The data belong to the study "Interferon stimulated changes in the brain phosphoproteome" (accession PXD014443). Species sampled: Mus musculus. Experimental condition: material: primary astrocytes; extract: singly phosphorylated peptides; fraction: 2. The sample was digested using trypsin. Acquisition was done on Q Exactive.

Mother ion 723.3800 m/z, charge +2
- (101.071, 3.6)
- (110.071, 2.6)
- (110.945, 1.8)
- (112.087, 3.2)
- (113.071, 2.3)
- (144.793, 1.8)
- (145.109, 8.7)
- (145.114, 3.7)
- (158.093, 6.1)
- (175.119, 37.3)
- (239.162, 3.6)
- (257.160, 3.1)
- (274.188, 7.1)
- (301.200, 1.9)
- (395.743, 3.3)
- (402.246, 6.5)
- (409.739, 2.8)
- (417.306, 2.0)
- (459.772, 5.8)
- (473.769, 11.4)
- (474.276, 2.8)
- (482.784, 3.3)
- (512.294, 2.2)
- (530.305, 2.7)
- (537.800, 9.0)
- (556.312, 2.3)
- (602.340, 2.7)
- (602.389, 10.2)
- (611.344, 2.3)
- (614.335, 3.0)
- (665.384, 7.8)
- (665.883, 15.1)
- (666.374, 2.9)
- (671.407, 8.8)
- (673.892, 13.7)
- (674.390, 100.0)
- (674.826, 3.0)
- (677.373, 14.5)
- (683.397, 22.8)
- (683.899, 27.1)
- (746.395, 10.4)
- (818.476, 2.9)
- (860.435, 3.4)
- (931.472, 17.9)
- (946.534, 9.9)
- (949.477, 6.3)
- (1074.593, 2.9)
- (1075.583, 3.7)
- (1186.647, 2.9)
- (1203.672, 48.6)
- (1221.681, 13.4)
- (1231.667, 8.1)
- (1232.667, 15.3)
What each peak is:
674.390	p-98^2
175.119	y1
931.472	y8-98
677.373	y5
473.769	b6-98^2
746.395	y6-98
602.389	b3
946.534	b6-98
537.800	b7-98^2
671.407	b4-98
145.109	whole tag
274.188	y2
402.246	y3
158.093	y1-17
101.071	imm. Q
860.435	y7-98
112.087	imm. R-17
257.160	y2-17
818.476	b5-98
1074.593	b7-98
409.739	b5-98^2
530.305	y4
512.294	y4-18
417.306	b1
Top candidate: (itraq4)-K(itraq4)ANS(ph)FQQVR (confidence 99%)
Elemental formula: C54[13C]6H101N18[15N]2O19P
Theoretical neutral mass: 1444.7431 Da
Precursor mass error: +1.6 ppm
Intensity explained: 55%
Bond coverage: 7 of 8
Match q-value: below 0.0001
Measured neutral mass: 1444.745 Da
Order not fixed by the main ion series: A2-N3